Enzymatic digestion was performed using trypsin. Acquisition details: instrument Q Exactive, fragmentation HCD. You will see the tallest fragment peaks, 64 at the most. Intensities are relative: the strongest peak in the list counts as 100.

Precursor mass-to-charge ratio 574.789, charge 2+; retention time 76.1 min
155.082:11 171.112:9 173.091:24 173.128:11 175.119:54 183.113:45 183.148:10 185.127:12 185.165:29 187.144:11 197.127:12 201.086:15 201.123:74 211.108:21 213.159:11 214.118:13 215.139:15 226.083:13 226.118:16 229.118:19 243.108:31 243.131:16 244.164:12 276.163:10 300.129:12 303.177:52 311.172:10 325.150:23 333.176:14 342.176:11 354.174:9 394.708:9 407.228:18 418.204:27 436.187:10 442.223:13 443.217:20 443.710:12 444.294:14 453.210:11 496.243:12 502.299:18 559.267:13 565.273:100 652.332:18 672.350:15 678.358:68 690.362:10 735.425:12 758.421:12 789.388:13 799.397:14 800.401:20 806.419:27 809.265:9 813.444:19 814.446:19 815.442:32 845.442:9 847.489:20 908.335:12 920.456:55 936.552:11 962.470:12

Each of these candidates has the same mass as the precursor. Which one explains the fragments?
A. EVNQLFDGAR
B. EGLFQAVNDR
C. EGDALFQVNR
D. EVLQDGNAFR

EVNQLFDGAR, labeled A.

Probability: 0.99
Explained peaks: {"175.119": "y1", "201.123": "a2", "211.108": "b2-H2O", "214.118": "internal VN", "229.118": "b2", "243.108": "internal NQ", "303.177": "y3", "325.150": "b3-H2O", "342.176": "internal VNQ", "394.708": "y7-H2O(2+)", "418.204": "y4", "453.210": "b4-H2O", "565.273": "y5", "678.358": "y6", "789.388": "y7-NH3", "806.419": "y7", "920.456": "y8"}